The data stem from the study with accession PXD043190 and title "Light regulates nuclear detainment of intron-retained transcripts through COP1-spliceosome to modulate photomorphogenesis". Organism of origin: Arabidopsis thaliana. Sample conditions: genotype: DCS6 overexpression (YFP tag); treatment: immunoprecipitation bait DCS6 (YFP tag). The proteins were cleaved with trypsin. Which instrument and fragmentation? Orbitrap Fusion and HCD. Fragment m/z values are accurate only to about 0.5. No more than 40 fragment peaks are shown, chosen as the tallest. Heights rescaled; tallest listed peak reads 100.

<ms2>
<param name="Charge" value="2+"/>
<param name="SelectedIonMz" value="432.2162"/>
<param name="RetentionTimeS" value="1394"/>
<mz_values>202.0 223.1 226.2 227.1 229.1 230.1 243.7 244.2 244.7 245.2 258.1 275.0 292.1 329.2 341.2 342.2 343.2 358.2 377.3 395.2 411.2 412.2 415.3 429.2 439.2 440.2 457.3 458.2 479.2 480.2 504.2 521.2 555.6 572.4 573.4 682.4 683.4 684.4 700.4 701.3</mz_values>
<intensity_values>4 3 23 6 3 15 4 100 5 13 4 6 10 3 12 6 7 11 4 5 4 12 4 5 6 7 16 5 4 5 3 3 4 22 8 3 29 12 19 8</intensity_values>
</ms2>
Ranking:
- YQDNVPK (prob. 0.99)
Error: -0.7 ppm | Intensity explained: 67% | Residues whose order the peaks leave open: P6-K7
Interpreted peaks: y2 at 244.2 | y3 at 343.2 | y4 at 457.3 | y4 2+ at 229.1 | y5 at 572.4 | y6 at 700.4 | b2 at 292.1 | b4 at 521.2 | y2-H2O at 226.2 | y4-NH3 at 440.2 | y6-H2O at 682.4 | y6-NH3 at 683.4 | b2-NH3 at 275.0 | b4-NH3 at 504.2 | y4 13C at 458.2 | y5 13C at 573.4 | y6-NH3 13C at 684.4 | y6 13C at 701.3